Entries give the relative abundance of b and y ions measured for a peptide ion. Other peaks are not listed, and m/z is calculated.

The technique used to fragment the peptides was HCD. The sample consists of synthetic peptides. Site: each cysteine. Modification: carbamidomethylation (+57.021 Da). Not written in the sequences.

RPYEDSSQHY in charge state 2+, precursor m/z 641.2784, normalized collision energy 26
182.081 1 y1
254.161 3 b2
319.140 39 y2
447.199 2 y3
482.212 2 b8++
534.231 2 y4
546.267 3 b4
550.741 100 b9++
621.263 17 y5
661.294 22 b5
736.290 3 y6
748.326 2 b6
835.358 6 b7
963.417 74 b8
1028.396 2 y8
1100.476 2 b9
1125.448 4 y9

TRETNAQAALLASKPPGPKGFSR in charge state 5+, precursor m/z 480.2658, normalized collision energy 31
175.119 3 y1
244.627 1 b4++
258.156 5 b2
301.648 9 b5++
314.843 1 y9+++
337.167 24 b6++
346.198 2 y6++
357.542 1 y10+++
374.709 2 y7++
386.552 2 y11+++
387.199 6 b3
401.196 1 b7++
409.219 1 y3
410.231 12 y12+++
423.235 18 y8++
436.715 2 b8++
447.926 29 y13+++
466.241 7 y4
471.761 100 y9++
485.621 20 y14+++
488.246 16 b4
509.300 18 y15+++
532.979 35 y16+++
535.809 13 y10++
575.665 3 y17+++
579.325 34 y11++
594.336 2 y5
602.289 59 b5
614.844 96 y12++
664.352 1 b13++
671.385 50 y13++
673.326 28 b6
691.389 4 y6
727.928 12 y14++
748.410 4 y7
763.446 6 y15++
798.965 3 y16++
801.385 3 b7
845.463 11 y8
942.516 26 y9

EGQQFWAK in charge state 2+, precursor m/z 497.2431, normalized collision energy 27
147.113 51 y1
187.071 4 b2
218.150 93 y2
315.130 5 b3
404.229 76 y3
551.298 100 y4
590.257 3 b5
679.356 51 y5
807.415 9 y6
847.373 3 b7
864.436 11 y7

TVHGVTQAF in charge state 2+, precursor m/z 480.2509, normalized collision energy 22
166.086 89 y1
201.123 1 b2
237.123 46 y2
338.182 3 b3
362.193 18 b7++
365.182 3 y3
380.193 6 y7++
395.204 3 b4
397.711 42 b8++
466.230 3 y4
494.272 15 b5
565.298 2 y5
595.320 11 b6
723.378 55 b7
759.378 2 y7
794.416 100 b8

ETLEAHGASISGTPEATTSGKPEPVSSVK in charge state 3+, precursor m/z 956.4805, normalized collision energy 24
147.113 17 y1
231.098 4 b2
246.181 7 y2
333.213 8 y3
344.182 4 b3
420.245 10 y4
473.224 10 b4
485.782 4 y9++
514.293 4 y10++
544.261 9 b5
557.809 5 y11++
608.333 8 y12++
616.366 21 y6
658.856 7 y13++
681.320 53 b6
694.375 15 y14++
740.849 8 b15++
776.368 7 b16++
807.423 58 y16++
809.379 28 b8
826.892 10 b17++
842.462 85 y8
857.947 4 y17++
886.457 21 y18++
896.411 12 b9
920.932 4 b19++
929.973 35 y19++
949.442 11 b20++
986.515 18 y20++
1009.495 14 b10
1013.490 13 b21++
1027.578 24 y10
1030.031 48 y21++
1065.550 18 y22++
1094.061 100 y23++
1096.527 8 b11
1114.610 19 y11
1126.537 13 b23++
1153.548 4 b12
1162.590 45 y24++
1198.109 13 y25++
1215.658 13 y12
1224.598 5 b25++
1254.596 39 b13
1262.630 13 y26++
1268.114 5 b26++
1311.630 5 b27++
1316.706 13 y13
1361.164 14 b28++
1480.691 7 b15
1551.729 7 b16
1613.838 7 y16
1897.877 4 b20

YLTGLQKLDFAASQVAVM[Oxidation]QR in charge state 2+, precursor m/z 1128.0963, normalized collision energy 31
175.119 37 y1
277.155 34 b2
303.178 10 y2
378.202 17 b3
435.224 43 b4
450.213 57 y3
548.308 42 b5
549.281 29 y4
620.318 60 y5
676.366 50 b6
719.387 40 y6
790.417 11 y14++
804.461 27 b7
847.445 26 y7
854.446 23 y15++
903.493 11 b17++
910.988 9 y16++
917.545 88 b8
934.477 66 y8
939.499 26 y17++
990.023 77 y18++
1005.515 80 y9
1032.572 100 b9
1076.552 78 y10
1179.641 25 b10
1223.620 80 y11
1250.678 27 b11
1338.647 94 y12
1451.731 97 y13
1579.826 39 y14

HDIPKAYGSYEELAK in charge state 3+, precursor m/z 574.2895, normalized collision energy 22
147.113 60 y1
218.150 19 y2
253.093 41 b2
296.166 20 b5++
331.685 33 b6++
366.177 54 b3
413.216 97 b7++
441.727 22 b8++
530.253 31 y9++
589.319 16 y5
591.325 51 b5
629.819 15 y11++
631.296 22 b11++
662.362 18 b6
678.346 61 y12++
695.817 66 b12++
734.888 83 y13++
752.359 69 b13++
787.878 40 b14++
792.401 87 y14++
839.415 31 y7
896.436 100 y8
1059.499 51 y9
1130.536 28 y10

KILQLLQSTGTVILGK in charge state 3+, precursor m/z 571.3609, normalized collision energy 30
147.113 40 y1
204.134 20 y2
242.186 8 b2
298.710 6 b5++
317.218 44 y3
430.302 22 y4
462.797 6 b8++
483.329 22 b4
529.371 11 y5
596.413 100 b5
630.419 15 y6
687.440 61 y7
709.497 45 b6
788.488 28 y8
837.556 11 b7
875.520 52 y9
1003.578 15 y10

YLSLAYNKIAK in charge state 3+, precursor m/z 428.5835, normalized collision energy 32
147.113 32 y1
218.150 31 y2
230.168 1 y4++
277.155 24 b2
287.190 2 y5++
331.234 20 y3
364.187 6 b3
368.721 17 y6++
404.240 46 y7++
459.329 18 y4
460.782 23 y8++
504.298 29 y9++
560.840 7 y10++
573.372 33 y5
736.435 56 y6
807.472 100 y7
920.556 9 y8
1007.588 8 y9

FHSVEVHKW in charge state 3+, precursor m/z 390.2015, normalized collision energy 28
205.097 11 y1
235.629 31 y3++
285.135 100 b2
285.163 43 y4++
300.642 3 b5++
333.192 46 y2
349.685 7 y5++
372.167 18 b3
399.219 11 y6++
442.735 61 y7++
470.251 74 y3
482.754 10 b8++
511.264 55 y8++
569.319 24 y4
600.278 40 b5
698.362 58 y5
797.430 4 y6
836.405 2 b7
884.462 5 y7

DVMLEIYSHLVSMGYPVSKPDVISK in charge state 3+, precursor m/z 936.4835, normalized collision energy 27
147.113 9 y1
215.103 27 b2
234.145 21 y2
346.143 39 b3
347.229 4 y3
437.256 3 y8++
446.297 10 y4
459.227 15 b4
535.316 88 y10++
588.270 22 b5
616.848 12 y11++
645.359 10 y12++
650.834 5 b11++
658.377 29 y6
694.350 7 b12++
701.354 9 b6
710.879 4 y13++
754.395 10 y14++
786.472 5 y7
788.381 13 b14++
803.929 6 y15++
860.471 5 y16++
873.504 20 y8
929.001 11 y17++
951.449 4 b8
972.517 7 y18++
972.572 8 y9
1054.048 37 y19++
1069.625 100 y10
1088.508 9 b9
1110.590 21 y20++
1175.112 38 y21++
1181.577 3 b21++
1201.592 12 b10
1231.654 22 y22++
1287.653 3 b23++
1289.710 13 y12
1297.174 14 y23++
1300.661 24 b11
1387.693 8 b12
1507.782 9 y14
1575.755 18 b14
1606.851 3 y15
1738.818 17 b15

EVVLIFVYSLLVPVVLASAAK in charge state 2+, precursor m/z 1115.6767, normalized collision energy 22
441.271 13 b4
554.355 19 b5
800.492 40 b7
855.530 95 y9
954.598 100 y10
963.555 34 b8
1067.682 91 y11
1163.671 15 b10
1180.766 16 y12
1267.798 56 y13
1276.755 43 b11
1375.824 16 b12
1430.862 58 y14
1529.930 13 y15
1676.999 42 y16

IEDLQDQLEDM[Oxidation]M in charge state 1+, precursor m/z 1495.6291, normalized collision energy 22
599.304 32 b5
654.247 30 y5
714.330 37 b6
782.306 23 y6
842.389 76 b7
897.333 45 y7
955.473 100 b8
1084.516 42 b9
1199.543 34 b10

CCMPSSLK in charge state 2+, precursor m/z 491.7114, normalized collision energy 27
147.113 17 y1
260.197 5 y2
266.160 3 y5++
321.069 53 b2
331.681 1 y6++
347.229 6 y3
411.696 4 y7++
434.261 8 y4
452.109 22 b3
531.314 100 y5
549.162 1 b4
636.194 1 b5
662.354 77 y6
723.226 2 b6
822.385 21 y7
836.310 1 b7